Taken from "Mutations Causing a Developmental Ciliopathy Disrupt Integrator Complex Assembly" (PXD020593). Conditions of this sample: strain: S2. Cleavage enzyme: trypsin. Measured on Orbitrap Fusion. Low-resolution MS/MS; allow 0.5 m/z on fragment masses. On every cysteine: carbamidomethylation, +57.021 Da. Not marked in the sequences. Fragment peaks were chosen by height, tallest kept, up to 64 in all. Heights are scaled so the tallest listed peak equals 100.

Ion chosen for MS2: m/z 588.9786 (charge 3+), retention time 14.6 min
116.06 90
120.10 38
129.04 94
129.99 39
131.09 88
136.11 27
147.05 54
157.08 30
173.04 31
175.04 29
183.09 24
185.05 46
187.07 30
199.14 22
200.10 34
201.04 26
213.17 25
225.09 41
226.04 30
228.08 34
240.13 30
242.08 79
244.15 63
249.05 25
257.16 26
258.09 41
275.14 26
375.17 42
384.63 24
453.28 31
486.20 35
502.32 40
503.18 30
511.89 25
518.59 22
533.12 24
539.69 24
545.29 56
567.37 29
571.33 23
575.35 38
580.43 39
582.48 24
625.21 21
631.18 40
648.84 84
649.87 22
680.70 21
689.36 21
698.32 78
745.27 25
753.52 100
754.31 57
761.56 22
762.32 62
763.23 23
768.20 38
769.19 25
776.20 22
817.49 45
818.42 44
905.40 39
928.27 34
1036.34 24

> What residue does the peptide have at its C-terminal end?
That is lysine (K).

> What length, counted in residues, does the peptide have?
The peptide has 14 residues.

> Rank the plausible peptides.
LQQVFLMHHEQVQK
Probability correct: 99%

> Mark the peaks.
Imm-F	120.10
y1-H2O	129.04
y1	147.05
b2-NH3	225.09
b2	242.08
y2-H2O	257.16
y2	275.14
y6++	384.63
y7++	453.28
y4	502.32
y8++	518.59
y9++	575.35
y5	631.18
y10++	648.84
y11-H2O++	689.36
y11++	698.32
y12++	762.32
y6	768.20
y6 13C	769.19
y7	905.40
y8	1036.34

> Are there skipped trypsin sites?
No site was missed.

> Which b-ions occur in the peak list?
b2.

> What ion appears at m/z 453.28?
m/z 453.28 is identified as y7++, representing the last 7 residues (HHEQVQK), charge 2+.

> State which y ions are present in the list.
y1, y2, y4, y5, y6, y7, y8, y9, y10, y11 and y12.